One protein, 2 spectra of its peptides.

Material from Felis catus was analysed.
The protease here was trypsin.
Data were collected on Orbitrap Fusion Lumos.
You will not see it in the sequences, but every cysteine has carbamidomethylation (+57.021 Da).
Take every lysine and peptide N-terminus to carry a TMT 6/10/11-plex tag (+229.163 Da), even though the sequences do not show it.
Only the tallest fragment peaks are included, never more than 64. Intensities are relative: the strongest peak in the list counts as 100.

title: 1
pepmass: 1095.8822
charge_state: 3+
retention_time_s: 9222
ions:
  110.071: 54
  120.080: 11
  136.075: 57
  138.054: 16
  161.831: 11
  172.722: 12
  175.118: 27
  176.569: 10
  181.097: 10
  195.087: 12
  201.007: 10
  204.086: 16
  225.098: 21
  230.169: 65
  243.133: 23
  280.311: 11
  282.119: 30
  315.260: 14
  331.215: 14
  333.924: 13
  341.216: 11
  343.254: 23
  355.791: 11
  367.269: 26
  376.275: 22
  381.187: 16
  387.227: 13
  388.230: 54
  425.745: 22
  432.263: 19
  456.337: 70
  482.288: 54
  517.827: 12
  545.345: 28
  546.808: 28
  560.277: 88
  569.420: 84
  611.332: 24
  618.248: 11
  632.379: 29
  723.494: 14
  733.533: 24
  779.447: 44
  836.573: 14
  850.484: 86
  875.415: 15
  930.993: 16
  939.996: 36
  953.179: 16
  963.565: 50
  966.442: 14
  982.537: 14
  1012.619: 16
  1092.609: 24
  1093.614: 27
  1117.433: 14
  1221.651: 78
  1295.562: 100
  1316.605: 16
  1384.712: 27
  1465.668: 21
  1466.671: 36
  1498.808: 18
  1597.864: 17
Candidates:
* TTISFALEEYLVSHGIPCYSLDGDNVR | near certain, 99%
Annotation:
mz,ion
110.071,imm(H)
120.080,imm(F)
136.075,imm(Y)
175.118,y1
195.087,internal HG
225.098,internal SH
230.169,cleaved tag
243.133,internal LE
282.119,internal SHG
331.215,b1
381.187,internal VSHG
388.230,y3
432.263,b2
545.345,b3
560.277,y5
632.379,b4
779.447,b5
850.484,b6
875.415,y8
963.565,b7
1092.609,b8
1093.614,b8 isotope
1221.651,b9
1295.562,y11
1384.712,b10
1465.668,y13
1466.671,y13 isotope

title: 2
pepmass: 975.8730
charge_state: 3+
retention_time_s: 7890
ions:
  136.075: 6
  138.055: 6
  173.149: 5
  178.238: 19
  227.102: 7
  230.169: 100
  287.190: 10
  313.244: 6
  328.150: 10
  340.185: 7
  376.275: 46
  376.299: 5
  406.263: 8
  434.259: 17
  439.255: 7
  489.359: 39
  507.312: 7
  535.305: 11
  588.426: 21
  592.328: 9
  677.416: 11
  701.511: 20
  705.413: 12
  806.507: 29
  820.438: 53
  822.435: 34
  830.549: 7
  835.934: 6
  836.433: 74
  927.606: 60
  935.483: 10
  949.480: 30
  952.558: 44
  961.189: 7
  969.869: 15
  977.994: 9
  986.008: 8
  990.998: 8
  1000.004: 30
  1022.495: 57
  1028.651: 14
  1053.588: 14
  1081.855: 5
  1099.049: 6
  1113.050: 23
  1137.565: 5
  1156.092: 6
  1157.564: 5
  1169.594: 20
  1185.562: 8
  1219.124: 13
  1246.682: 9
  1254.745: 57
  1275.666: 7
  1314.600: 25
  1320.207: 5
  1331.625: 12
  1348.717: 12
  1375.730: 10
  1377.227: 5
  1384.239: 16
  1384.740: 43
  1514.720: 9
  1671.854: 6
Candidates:
* GFTGIDSDYEKPETPELVLK | near certain, 99%
Annotation:
mz,ion
136.075,imm(Y)
227.102,internal PE
230.169,cleaved tag
287.190,b1
328.150,internal PET
340.185,internal PEL
376.275,y1
406.263,a2
434.259,b2
439.255,internal PELV
489.359,y2
507.312,a3
535.305,b3
588.426,y3
592.328,b4
677.416,a5
701.511,y4
705.413,b5
806.507,y10²⁺
820.438,b6
830.549,y5
836.433,b11²⁺
927.606,y6
949.480,b13²⁺
952.558,y12²⁺
969.869,parent-H2O³⁺
990.998,b14-H2O²⁺
1000.004,b14²⁺
1022.495,b8
1028.651,y7
1053.588,y14²⁺
1113.050,b16²⁺
1157.564,a9
1169.594,b17²⁺
1185.562,b9
1219.124,b18²⁺
1246.682,y18²⁺
1254.745,y9
1275.666,b19²⁺
1314.600,b10
1320.207,y19²⁺
1671.854,b11

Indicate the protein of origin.
3'-phosphoadenosine 5'-phosphosulfate synthase 2 (PAPSS2, A0ABI7WD07).

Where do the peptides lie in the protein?
TTISFALEEYLVSHGIPCYSLDGDNVR (67-93), GFTGIDSDYEKPETPELVLK (185-204).

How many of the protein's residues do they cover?
In residues: 47 of 626, or 8%.